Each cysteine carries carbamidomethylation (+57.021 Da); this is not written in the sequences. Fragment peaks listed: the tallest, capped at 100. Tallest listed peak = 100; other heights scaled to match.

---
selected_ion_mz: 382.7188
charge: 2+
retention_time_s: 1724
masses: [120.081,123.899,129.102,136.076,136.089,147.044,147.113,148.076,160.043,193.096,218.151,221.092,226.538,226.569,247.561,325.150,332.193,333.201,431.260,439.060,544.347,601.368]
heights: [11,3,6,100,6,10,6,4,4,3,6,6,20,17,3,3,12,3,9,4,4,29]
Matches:
#1 YGLVNAK [firm]
Chemical formula: C35H57N9O10; Monoisotopic mass: 763.4228 Da; Error: +0.3 ppm; Matched intensity: 67%; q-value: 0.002; Source protein: Peptidase S8 (CBS1_04240, A0ABX5QRB4); Residues: 450-456; Observed mass: 763.423 Da; Peptide ends: one end was not made by the enzyme; Stretches of unproven order: none
Annotation: 129.102 -> y1-H2O; 136.076 -> imm. Y; 147.113 -> y1; 193.096 -> a2; 218.151 -> y2; 221.092 -> b2; 332.193 -> y3; 431.260 -> y4; 544.347 -> y5; 601.368 -> y6

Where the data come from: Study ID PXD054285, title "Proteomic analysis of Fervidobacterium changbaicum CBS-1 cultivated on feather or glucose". The sample under study is from Fervidobacterium changbaicum. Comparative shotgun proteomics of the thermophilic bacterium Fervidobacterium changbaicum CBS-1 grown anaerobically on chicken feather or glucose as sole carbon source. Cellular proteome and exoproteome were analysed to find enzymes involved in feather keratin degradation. The sample: strain: CBS-1; genome: CP026721. The sample was digested using trypsin. Instrument = Orbitrap Exploris 480.